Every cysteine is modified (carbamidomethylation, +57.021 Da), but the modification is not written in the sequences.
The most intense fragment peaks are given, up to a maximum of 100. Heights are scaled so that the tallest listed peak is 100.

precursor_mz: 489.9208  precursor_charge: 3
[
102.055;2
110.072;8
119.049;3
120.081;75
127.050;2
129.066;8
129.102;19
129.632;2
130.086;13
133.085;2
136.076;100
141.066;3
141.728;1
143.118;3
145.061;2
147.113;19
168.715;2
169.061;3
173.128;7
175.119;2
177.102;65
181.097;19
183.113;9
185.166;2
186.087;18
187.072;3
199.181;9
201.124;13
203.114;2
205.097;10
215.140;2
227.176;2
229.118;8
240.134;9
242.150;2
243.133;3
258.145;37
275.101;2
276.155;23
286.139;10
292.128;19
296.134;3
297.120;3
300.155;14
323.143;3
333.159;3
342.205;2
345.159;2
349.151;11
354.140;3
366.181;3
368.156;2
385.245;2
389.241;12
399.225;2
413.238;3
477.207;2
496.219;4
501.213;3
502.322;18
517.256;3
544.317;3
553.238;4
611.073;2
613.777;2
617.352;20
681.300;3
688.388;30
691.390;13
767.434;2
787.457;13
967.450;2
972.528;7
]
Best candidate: GFYQGQVADLIEK [firm]
Modified residues: none | Elemental formula: C67H102N16O21 | Theoretical neutral mass: 1466.7405 Da | Backbone bonds with an ion: 10 of 12 | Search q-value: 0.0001 | Neutral mass: 1466.741 Da
Peak assignments:
  136.08 Imm-Y
  120.08 Imm-F
  177.10 a(2)
  258.15 y(2)-H2O
  688.39 y(6)
  276.16 y(2)
  617.35 y(5)
  147.11 y(1)
  129.10 y(1)-H2O
  292.13 YQ internal
  186.09 QG internal
  502.32 y(4)
  300.16 ADL internal
  201.12 DL-CO internal
  787.46 y(7)
  130.09 y(1)-NH3
  389.24 y(3)
  349.15 YQG internal
  286.14 VAD internal
  205.10 b(2)
  199.18 LI-CO internal
  229.12 DL internal
  972.53 y(9)
  496.22 b(4)
  553.24 b(5)
  243.13 IE internal
  187.07 AD internal
  413.24 ADLI internal
  681.30 b(6)
  227.18 LI internal
  399.23 VADL internal
  342.21 DLI internal
  215.14 IE-CO internal
  477.21 YQGQ internal
  102.06 Imm-E

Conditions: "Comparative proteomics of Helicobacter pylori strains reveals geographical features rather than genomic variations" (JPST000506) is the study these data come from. Experimental condition: organism: Helicobacter pylori. The proteins had been digested by trypsin.